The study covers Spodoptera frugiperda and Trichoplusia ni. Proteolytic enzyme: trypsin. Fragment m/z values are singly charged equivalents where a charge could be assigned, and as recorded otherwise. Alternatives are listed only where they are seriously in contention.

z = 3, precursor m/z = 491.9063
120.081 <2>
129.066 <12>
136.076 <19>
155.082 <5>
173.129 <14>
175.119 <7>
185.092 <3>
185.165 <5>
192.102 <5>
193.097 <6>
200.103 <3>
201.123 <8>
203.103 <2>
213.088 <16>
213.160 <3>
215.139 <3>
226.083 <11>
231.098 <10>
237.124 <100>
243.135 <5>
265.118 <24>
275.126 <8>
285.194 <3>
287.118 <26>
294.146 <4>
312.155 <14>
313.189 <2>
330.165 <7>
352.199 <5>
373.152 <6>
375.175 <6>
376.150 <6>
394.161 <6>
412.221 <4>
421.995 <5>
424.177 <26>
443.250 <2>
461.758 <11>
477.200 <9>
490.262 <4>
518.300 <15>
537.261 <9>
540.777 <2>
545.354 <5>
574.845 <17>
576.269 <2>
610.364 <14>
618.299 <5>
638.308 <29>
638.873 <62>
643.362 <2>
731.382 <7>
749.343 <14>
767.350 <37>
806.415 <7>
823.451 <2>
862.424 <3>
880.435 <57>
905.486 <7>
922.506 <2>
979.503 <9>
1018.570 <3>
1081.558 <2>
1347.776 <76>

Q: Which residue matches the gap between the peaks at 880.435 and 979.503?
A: Taking the difference yields 99.068, in agreement with valine (V), residue mass 99.068.

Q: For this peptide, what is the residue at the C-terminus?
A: M = methionine.

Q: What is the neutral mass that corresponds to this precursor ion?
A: A neutral mass of 1472.697 Da follows from (m/z − 1.00728) × 3.

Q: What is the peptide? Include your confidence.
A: TYETVLETIHHM (99%)

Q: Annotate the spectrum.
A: 136.08 is immonium Y, 173.13 is int. TV-CO, 185.17 is int. VL-CO, 201.12 is int. TV, 203.10 is int. ET-CO, 213.09 is int. ET-H2O, 213.16 is int. VL, 215.14 is int. TI, 231.10 is int. ET, 237.12 is a2, 243.14 is int. LE, 265.12 is b2, 275.13 is int. HH, 287.12 is y2, 312.16 is int. ETV-H2O, 330.17 is int. ETV, 352.20 is int. TIH, 375.18 is y6-H2O++, 376.15 is b3-H2O, 394.16 is b3, 424.18 is y3, 443.25 is int. ETVL, 477.20 is b4-H2O, 537.26 is y4, 540.78 is y9++, 576.27 is b5-H2O, 638.31 is y5, 749.34 is y6-H2O, 767.35 is y6, 862.42 is y7-H2O, 880.44 is y7, 979.50 is y8